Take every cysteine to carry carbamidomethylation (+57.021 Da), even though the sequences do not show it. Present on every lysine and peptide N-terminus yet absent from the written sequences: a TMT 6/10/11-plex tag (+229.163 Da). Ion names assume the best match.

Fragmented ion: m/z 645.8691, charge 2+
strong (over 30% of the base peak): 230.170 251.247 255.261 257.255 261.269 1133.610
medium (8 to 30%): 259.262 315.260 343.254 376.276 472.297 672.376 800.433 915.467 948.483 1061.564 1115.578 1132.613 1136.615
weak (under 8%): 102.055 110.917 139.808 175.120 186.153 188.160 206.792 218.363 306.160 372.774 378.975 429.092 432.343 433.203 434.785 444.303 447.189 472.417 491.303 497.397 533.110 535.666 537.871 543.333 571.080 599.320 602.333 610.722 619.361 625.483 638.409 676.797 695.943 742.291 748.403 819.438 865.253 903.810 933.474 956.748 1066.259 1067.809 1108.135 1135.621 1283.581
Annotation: tag ion at 230.17, y1 at 376.28, b6 at 915.47, b2 at 472.30, b1 at 343.25, b4 at 672.38, b5 at 800.43, a1 at 315.26, y6 at 948.48, y3 at 619.36, y5 at 819.44, b3 at 543.33, y4 at 748.40, a2 at 444.30, y3-17 at 602.33, immonium E at 102.06, y2 at 491.30
Peptide candidates: {"LEAEQDK": 0.99}
Molecular formula: C50[13C]8H97N11[15N]2O19
Error: +0.3 ppm
Bond coverage: 6 of 6
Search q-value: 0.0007
Protein: Ribosome-binding protein 1 (MGAL_10B082617, A0A8B6D5B5)
Species: Mytilus galloprovincialis
Stretches of unproven order: none

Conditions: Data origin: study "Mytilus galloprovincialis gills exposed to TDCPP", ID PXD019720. Organism of origin: Mytilus galloprovincialis. Recorded for this sample: run type: fraction series; material: gills; mixed conditions: control, solvent control (acetone) and TDCPP 10 µg/L at 7 and 28 days; extract: high pH reversed-phase peptide fraction; fraction: fraction 1. Protein cleavage by trypsin. Note that the instrument was LTQ Orbitrap Elite.